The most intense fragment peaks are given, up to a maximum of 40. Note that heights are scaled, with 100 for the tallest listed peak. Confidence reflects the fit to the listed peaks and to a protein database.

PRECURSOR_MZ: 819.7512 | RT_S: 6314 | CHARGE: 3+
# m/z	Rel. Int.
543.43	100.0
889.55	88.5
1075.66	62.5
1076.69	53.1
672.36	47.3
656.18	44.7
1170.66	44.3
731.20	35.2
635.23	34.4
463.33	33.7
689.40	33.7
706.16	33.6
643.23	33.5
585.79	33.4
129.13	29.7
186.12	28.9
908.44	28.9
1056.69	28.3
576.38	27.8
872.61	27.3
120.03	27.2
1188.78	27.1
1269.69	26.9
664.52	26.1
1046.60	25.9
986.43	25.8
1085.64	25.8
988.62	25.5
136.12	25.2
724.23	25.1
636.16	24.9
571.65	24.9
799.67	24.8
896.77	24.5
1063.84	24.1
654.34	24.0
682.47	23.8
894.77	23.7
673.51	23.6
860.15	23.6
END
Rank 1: LAPAN(deam)GM(ox)PTGENVISVAELINAMK (prob. 65%)
Peak labels:
129.13	y1-18
463.33	y4
576.38	y5
585.79	b12^2
635.23	b13^2
654.34	b7-18
672.36	b7
673.51	b7 isotope
689.40	y6
872.61	y8-17
889.55	y8
988.62	y9
1056.69	b11
1075.66	y10
1076.69	y10 isotope
1170.66	b12
1188.78	y11
1269.69	b13

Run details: Proteolysis was carried out with trypsin. Data were collected on Orbitrap Eclipse. Fragment m/z values are accurate only to about 0.5.